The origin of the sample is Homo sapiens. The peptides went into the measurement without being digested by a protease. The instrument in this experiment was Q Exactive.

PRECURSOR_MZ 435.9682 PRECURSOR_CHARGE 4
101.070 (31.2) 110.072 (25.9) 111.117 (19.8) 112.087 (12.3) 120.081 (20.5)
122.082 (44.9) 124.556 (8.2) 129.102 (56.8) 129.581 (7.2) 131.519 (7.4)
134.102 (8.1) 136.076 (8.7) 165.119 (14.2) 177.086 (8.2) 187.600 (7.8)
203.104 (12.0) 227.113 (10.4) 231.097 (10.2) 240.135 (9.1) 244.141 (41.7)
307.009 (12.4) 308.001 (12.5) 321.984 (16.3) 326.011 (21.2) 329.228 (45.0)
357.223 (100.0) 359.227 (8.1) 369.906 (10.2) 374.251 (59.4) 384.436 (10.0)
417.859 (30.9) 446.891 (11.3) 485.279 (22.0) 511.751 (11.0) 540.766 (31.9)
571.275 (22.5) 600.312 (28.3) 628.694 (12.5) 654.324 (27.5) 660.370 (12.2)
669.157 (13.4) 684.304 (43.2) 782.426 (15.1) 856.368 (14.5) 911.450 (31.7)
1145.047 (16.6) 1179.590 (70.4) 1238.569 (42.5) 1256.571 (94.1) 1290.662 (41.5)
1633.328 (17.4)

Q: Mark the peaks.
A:
* 177.086 = y2 +SA
* 654.324 = y6
* 782.426 = y7 +K
* 911.450 = y8 +E
* 571.275 = y10²⁺ +TE
* 1256.571 = y11 +D
* 244.141 = b2 +RS
* 357.223 = b3 +L
* 485.279 = b4 +Q
* 600.312 = b5 +D
* 511.751 = y9-H2O²⁺
* 1238.569 = y11-H2O
* 684.304 = y12-NH3²⁺
* 227.113 = b2-NH3
* 329.228 = a3
* 231.097 = int. TE
* 101.070 = Imm-Q
* 112.087 = Imm-R-NH3
* 120.081 = Imm-F

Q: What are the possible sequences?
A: RSLQDTEEKSRSFSA
Confidence: firm, 99%

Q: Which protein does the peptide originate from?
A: Pro-glucagon (GCG, P01275), residues 21 to 35.

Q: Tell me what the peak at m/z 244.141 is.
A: m/z 244.141 corresponds to b2, i.e. the first 2 residues (RS), charge 1+.